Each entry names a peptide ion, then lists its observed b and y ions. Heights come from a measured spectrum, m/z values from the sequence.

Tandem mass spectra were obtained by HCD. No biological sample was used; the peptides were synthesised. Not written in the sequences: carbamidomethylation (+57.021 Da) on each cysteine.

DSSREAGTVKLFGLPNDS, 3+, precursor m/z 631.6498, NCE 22
731.39 (100) <b(14) 2+>
432.17 (64) <y(4)>
903.42 (25) <b(9)>
836.94 (19) <b(16) 2+>
221.08 (12) <y(2)>
894.45 (10) <b(17) 2+>
572.80 (7) <b(11) 2+>
674.85 (6) <b(13) 2+>
106.05 (5) <y(1)>
804.35 (5) <b(8)>
203.07 (3) <b(2)>
602.28 (3) <y(6)>
335.12 (2) <y(3)>
545.26 (2) <y(5)>
575.24 (2) <b(5)>
703.30 (2) <b(7)>
779.91 (2) <b(15) 2+>
749.35 (1) <y(7)>
862.43 (1) <y(8)>

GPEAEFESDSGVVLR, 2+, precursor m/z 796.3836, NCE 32
1108.56 (100) <y(10)>
961.49 (66) <y(9)>
832.45 (62) <y(8)>
284.12 (51) <b(3)>
1237.61 (51) <y(11)>
630.39 (43) <y(6)>
155.08 (41) <b(2)>
1308.64 (38) <y(12)>
355.16 (22) <b(4)>
484.20 (16) <b(5)>
745.42 (16) <y(7)>
175.12 (15) <y(1)>
1437.69 (13) <y(13)>
387.27 (12) <y(3)>
288.20 (9) <y(2)>
543.36 (9) <y(5)>
631.27 (6) <b(6)>
767.87 (4) <y(14) 2+>
760.31 (3) <b(7)>
486.34 (2) <y(4)>

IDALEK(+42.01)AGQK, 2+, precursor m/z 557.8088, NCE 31
702.38 (100) <y(6)>
886.50 (89) <y(8)>
1001.53 (87) <y(9)>
229.12 (84) <b(2)>
300.16 (69) <b(3)>
815.46 (52) <y(7)>
573.34 (47) <y(5)>
403.23 (34) <y(4)>
332.19 (23) <y(3)>
408.23 (9) <y(7) 2+>
147.11 (8) <y(1)>
413.24 (8) <b(4)>
275.17 (3) <y(2)>
443.75 (3) <y(8) 2+>
351.69 (2) <y(6) 2+>
712.39 (2) <b(6)>
542.28 (1) <b(5)>
783.42 (1) <b(7)>

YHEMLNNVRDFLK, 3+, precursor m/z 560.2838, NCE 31
689.86 (100) <y(11) 2+>
301.13 (87) <b(2)>
147.11 (39) <y(1)>
625.34 (31) <y(10) 2+>
559.82 (28) <y(9) 2+>
636.79 (25) <b(10) 2+>
430.17 (22) <b(3)>
710.33 (21) <b(11) 2+>
758.39 (17) <y(12) 2+>
407.27 (12) <y(3)>
766.87 (10) <b(12) 2+>
1005.55 (9) <y(8)>
260.20 (8) <y(2)>
503.28 (6) <y(8) 2+>
561.21 (4) <b(4)>
678.39 (4) <y(5)>
1118.63 (4) <y(9)>
777.46 (3) <y(6)>
891.50 (3) <y(7)>
522.29 (2) <y(4)>
579.28 (2) <b(9) 2+>
674.30 (2) <b(5)>
1249.67 (2) <y(10)>
788.34 (1) <b(6)>
902.38 (1) <b(7)>

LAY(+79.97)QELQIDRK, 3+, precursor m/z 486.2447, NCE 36
659.38 (100) <y(5)>
531.32 (93) <y(4)>
303.21 (53) <y(2)>
685.26 (52) <b(5)>
418.24 (48) <y(3)>
556.22 (45) <b(4)>
428.16 (39) <b(3)>
772.47 (30) <y(6)>
901.51 (30) <y(7)>
185.13 (15) <b(2)>
147.11 (13) <y(1)>
672.32 (12) <y(10) 2+>
636.80 (8) <y(9) 2+>
1029.57 (7) <y(8)>
152.11 (6) <y(2) 2+>
515.29 (5) <y(8) 2+>
266.17 (2) <y(4) 2+>
798.34 (2) <b(6)>

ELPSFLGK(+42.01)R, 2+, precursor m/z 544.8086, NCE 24
423.75 (100) <y(7) 2+>
846.48 (17) <y(7)>
402.25 (8) <y(3)>
515.33 (6) <y(4)>
243.13 (5) <b(2)>
662.40 (4) <y(5)>
749.43 (4) <y(6)>
480.29 (1) <y(8) 2+>